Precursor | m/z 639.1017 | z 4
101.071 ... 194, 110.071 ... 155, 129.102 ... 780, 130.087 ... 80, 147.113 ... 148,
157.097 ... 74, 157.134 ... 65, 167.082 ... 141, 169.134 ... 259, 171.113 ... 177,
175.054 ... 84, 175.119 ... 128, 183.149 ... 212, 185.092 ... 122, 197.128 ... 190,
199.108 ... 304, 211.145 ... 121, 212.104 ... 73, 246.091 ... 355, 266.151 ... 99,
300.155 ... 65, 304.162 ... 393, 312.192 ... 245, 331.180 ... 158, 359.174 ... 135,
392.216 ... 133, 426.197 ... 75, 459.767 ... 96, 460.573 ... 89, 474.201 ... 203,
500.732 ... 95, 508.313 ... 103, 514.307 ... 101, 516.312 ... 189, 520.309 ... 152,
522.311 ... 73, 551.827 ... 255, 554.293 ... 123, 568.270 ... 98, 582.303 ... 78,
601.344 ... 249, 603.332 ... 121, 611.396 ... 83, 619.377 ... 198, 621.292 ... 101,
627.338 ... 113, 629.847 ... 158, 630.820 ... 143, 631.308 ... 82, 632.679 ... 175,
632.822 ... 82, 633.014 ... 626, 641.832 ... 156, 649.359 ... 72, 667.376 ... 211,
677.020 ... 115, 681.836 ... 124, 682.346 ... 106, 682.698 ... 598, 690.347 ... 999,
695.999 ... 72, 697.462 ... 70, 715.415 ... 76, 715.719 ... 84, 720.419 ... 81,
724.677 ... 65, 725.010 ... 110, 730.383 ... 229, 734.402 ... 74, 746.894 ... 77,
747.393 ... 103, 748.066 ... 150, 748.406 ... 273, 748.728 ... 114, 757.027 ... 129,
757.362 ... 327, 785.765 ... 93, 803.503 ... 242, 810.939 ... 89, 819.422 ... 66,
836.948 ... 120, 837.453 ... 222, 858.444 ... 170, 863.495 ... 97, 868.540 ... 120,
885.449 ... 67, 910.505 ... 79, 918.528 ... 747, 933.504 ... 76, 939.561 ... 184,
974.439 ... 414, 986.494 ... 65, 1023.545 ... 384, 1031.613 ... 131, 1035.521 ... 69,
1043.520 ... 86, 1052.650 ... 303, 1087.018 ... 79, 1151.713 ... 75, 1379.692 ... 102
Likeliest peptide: TPLPVPEAQKIPPAQQQESGGRKP (prob. 0.99)
Modified residues: none
Mass error: +2.6 ppm
Share of listed intensity explained: 35%
Backbone bonds with an ion: 15 of 23
From protein: ErfK/YbiS/YcfS/YnhG family protein (Amuc_0820, B2UQB8)
Residues whose order the peaks leave open: T1-P2, P6-E7, A8-Q9, P13-A14, G20-P24
Peaks accounted for: 101.071 (imm. Q) | 171.113 (a2) | 199.108 (b2) | 266.151 (internal-PPA) | 312.192 (b3) | 426.197 (internal-PEAQ) | 460.573 (y13^3+) | 508.313 (b5) | 514.307 (y5) | 554.293 (internal-PEAQK) | 601.344 (y6) | 632.822 (y12-H2O^2+) | 641.832 (y12^2+) | 667.376 (internal-PEAQKI) | 681.836 (y13-NH3^2+) | 682.698 (y19^3+) | 690.347 (y13^2+) | 715.719 (y20^3+) | 720.419 (b14^2+) | 730.383 (y7) | 734.402 (b7) | 746.894 (y14^2+) | 747.393 (y14^2+ 13C) | 748.066 (y21^3+) | 748.406 (y21^3+ 13C) | 785.765 (y22^3+) | 810.939 (y15^2+) | 858.444 (y8) | 910.505 (y17^2+) | 933.504 (b9) | 986.494 (y9) | 1023.545 (y19^2+) | 1379.692 (y13)

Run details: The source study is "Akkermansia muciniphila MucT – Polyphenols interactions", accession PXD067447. Source species: Akkermansia muciniphila ATCC BAA-835. Conditions of this sample: strain: MucT (ATCC BAA-835); material: cells; medium: basal medium; treatment: vehicle control; time: 12 h. Proteins were cut into peptides with trypsin. The spectra come from Orbitrap Exploris 480, and fragmentation was by HCD.